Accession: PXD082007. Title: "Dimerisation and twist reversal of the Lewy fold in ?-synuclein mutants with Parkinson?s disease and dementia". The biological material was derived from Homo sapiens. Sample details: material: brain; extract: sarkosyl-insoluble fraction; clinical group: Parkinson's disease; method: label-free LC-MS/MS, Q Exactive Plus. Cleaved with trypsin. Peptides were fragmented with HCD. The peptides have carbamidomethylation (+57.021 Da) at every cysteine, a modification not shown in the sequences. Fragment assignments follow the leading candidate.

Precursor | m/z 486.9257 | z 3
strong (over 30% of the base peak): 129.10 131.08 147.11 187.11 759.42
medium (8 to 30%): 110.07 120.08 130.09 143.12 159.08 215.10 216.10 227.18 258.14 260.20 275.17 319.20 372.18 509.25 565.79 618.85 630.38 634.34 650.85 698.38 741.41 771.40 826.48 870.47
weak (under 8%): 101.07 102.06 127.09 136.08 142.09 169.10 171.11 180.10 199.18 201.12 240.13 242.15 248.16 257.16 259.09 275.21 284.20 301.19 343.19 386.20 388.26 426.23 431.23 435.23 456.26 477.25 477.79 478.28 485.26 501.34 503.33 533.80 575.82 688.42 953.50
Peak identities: y1 (147.11) | y2 (248.16) | y3 (319.20) | y6 (634.34) | y7 (771.40) | y7^2 (386.20) | y8 (870.47) | y9^2 (509.25) | y10^2 (565.79) | y12^2 (650.85) | b2 (159.08) | b3 (216.10) | y1-H2O (129.10) | y1-NH3 (130.09) | y3-H2O (301.19) | y5-H2O^2 (258.14) | y9-CH4SO (953.50) | y10-CH4SO^2 (533.80) | y12-CH4SO^2 (618.85) | a2 (131.08) | int AGL (242.15) | int GLL (284.20) | int GLLM(+15.99) (431.23) | imm. H (110.07)
Best match: SAGLLM(+15.99)VHTVDATK - 0.99
Calculated monoisotopic mass: 1457.7548 Da
Precursor error: +0.3 ppm
Protein match: SH3 and multiple ankyrin repeat domains protein 2 (SHANK2, Q9UPX8)
Protein's organism: Homo sapiens
Measured neutral mass: 1457.755 Da